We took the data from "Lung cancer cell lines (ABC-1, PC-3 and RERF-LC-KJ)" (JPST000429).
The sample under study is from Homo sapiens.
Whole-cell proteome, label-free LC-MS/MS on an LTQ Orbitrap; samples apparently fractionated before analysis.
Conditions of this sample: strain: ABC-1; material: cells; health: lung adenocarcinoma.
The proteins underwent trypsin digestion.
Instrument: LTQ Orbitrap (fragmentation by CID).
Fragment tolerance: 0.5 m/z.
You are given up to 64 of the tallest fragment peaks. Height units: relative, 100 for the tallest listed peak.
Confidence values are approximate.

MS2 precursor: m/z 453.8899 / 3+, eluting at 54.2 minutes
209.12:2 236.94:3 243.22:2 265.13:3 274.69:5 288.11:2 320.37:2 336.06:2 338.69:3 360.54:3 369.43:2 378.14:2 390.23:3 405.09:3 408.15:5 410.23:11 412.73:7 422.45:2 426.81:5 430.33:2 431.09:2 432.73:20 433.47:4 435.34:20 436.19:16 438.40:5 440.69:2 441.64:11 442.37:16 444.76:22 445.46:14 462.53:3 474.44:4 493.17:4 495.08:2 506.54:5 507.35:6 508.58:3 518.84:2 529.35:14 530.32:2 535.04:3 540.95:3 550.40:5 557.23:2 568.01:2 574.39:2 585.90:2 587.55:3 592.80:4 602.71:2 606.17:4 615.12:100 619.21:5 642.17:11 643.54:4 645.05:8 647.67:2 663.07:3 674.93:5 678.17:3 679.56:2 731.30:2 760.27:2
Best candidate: AGAGSGAGGERWQR
Confidence: 55%
Measured neutral mass: 1358.648 Da
What each peak is: 444.76 -> y7++, 529.35 -> b12++ or b8, 645.05 -> y13++